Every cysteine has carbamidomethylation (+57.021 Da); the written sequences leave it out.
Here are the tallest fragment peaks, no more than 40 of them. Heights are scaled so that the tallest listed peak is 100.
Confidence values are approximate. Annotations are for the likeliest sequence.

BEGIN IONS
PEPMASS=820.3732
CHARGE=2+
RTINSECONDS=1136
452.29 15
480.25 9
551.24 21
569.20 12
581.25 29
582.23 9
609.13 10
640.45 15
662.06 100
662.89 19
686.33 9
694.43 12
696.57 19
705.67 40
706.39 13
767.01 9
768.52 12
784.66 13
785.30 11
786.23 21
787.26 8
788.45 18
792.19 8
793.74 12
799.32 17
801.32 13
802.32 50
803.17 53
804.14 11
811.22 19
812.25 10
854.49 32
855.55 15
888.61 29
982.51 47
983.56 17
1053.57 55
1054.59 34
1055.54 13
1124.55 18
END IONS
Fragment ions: 452.29 [y3], 581.25 [y4], 582.23 [y4 M+1], 640.45 [b7-H2O], 662.06 [y11++], 694.43 [y5], 705.67 [y12++], 854.49 [y6], 855.55 [y6 M+1], 982.51 [y7], 983.56 [y7 M+1], 1053.57 [y8], 1054.59 [y8 M+1], 1124.55 [y9]
Sequence: ETSPTAAQCIENYR
Confidence: 99%
Other possibilities: nothing close
Modifications: only the fixed ones | Calculated mass: 1638.7308 Da | Mass error: +0.6 ppm | Cleavages seen: 9 of 13 | From protein: Thiol-dependent_reductase_1 (LINF_330007600, A0A6L0XP76) | Observed mass: 1638.732 Da

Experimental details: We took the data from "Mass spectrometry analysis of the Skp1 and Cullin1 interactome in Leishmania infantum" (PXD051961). Species sampled: Leishmania infantum. Proteins were proteolysed with trypsin. The peptide ions were fragmented by CID; the mass spectrometer was LTQ Orbitrap Velos. Fragment m/z values are accurate only to about 0.5.